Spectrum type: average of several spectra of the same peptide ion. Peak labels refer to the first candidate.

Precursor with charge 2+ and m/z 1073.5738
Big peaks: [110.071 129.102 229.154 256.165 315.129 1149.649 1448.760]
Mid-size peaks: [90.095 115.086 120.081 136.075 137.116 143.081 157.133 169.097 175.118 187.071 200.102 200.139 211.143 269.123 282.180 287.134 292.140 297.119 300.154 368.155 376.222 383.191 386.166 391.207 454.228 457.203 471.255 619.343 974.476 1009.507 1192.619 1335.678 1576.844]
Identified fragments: H immonium (110.071), a2+ (115.086), F immonium (120.081), b2+ (143.081), y2-H2O+ (211.143), y2+ (229.154), b3+ (256.165), int PGH (292.140), int IAD (300.154), int ADGA (315.129), y3+ (376.222), int PGHV (391.207), y10+ (1149.649), y13+ (1448.760), y14+ (1576.844)
Peptide candidates: {"AAIADGAKPSDLNRPGHVFPL": 0.90}
PTMs: none
Formula: C96H152N28O28
Monoisotopic mass: 2145.1331 Da
Cleavages seen: 7 of 20
Protein match: 3,4-dihydroxy-2-butanone 4-phosphate synthase (ribB, P0A7J0)
Residues the ladder does not order: A4-A7, P9-D11, L12-V18, P20-L21

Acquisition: The sample was prepared from Escherichia coli. Dissociation method: HCD.